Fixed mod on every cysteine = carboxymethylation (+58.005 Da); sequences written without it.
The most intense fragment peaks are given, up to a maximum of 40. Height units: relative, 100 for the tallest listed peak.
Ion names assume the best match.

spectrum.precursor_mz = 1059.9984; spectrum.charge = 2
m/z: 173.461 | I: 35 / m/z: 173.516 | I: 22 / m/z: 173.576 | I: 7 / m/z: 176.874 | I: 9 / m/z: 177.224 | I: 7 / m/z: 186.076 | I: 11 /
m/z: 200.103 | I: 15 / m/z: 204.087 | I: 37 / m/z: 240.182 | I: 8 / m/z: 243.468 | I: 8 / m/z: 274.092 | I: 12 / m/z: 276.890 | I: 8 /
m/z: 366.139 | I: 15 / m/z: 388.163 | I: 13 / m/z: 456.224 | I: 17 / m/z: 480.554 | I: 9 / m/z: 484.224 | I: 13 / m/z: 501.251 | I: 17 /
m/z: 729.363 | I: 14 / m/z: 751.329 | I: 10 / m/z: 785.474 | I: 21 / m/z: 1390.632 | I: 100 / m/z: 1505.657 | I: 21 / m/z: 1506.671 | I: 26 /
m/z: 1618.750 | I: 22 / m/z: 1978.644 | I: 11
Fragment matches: {"y7": 785.47, "y11": 1390.63, "y12 +D": 1505.66, "y13 +L": 1618.75, "b4": 388.16, "b5 +I": 501.25, "b7 +LD": 729.36, "b5-NH3": 484.22, "internal-AQ": 200.10, "y12 isotope": 1506.67}
Peptide call: GMAQILDPCWCPTELVVK
Posterior probability: 90%
Not ruled out: -
Modified residues: only the fixed ones
Elemental formula: C93H147N21O29S3
Monoisotopic mass: 2117.9836 Da
Precursor mass error: -0.6 ppm
Intensity explained: 54%
Cleavages seen: 5 of 17
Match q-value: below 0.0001
Residues whose order the peaks leave open: G1-Q4, P8-C11, P12-K18

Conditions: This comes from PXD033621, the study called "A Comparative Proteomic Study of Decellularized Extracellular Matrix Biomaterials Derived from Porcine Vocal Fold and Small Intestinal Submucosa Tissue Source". Sample source (organism): Sus scrofa. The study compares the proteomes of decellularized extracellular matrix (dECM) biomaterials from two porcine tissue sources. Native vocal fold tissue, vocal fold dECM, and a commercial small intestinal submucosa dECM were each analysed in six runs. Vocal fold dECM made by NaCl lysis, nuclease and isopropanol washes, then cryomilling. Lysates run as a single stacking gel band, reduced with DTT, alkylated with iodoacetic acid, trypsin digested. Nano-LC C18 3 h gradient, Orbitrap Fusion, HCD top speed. The sample: material: vocal fold; treatment: native (not decellularized). Digested with trypsin. The spectra were recorded on Orbitrap Fusion.